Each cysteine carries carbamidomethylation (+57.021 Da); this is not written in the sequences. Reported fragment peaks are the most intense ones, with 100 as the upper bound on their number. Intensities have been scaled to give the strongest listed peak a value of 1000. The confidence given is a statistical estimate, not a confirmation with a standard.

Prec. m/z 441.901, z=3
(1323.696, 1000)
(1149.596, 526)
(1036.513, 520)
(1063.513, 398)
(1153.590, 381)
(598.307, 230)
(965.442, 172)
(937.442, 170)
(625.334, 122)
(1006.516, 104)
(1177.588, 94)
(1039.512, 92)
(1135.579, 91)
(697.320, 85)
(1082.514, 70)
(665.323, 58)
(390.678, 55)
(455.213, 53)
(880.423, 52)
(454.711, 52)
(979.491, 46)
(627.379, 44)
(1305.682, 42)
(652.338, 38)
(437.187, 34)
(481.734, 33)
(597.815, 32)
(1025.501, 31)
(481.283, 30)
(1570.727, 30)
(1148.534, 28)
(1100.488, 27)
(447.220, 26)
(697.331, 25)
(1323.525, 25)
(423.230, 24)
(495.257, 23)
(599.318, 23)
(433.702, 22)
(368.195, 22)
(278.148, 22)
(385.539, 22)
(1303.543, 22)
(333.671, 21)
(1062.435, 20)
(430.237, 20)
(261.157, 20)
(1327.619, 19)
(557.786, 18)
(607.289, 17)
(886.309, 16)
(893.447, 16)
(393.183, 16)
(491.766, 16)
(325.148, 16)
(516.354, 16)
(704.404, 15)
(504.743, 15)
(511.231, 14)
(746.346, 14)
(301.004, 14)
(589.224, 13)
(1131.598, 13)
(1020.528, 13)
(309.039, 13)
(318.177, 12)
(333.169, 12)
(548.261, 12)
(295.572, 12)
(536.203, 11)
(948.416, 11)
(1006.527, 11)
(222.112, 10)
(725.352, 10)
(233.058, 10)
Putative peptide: GLFIIDPNGVIK plus a calcium ion in place of two protons (+37.947 Da), site not determined
Confidence in the match: high, 90%
Protein match: Thioredoxin-dependent peroxide reductase, mitochondrial (PRDX3, P30048); Taxon: Homo sapiens; Precursor neutral mass: 1322.681 Da
Fragment assignments: y6 = 627.379, y7++ = 390.678, y8 = 893.447, y8++ = 447.220, y9 = 1006.527, y10 = 1153.590, b3 = 318.177, b6 = 697.320, b9 = 965.442, b11 = 1177.588, y9-NH3++ = 495.257, y10-H2O = 1135.579, y11-NH3++ = 625.334, b9-NH3 = 948.416, a9 = 937.442, a11 = 1149.596, precursor = 1323.696

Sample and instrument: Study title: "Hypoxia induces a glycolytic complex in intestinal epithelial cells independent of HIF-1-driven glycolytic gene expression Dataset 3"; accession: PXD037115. The origin of the sample is Homo sapiens. The sample: strain: Caco-2; material: cells. Proteins were proteolysed with trypsin. The mass spectrometer was Q Exactive. Where isotope peaks gave a fragment's charge, it was converted to its singly charged m/z.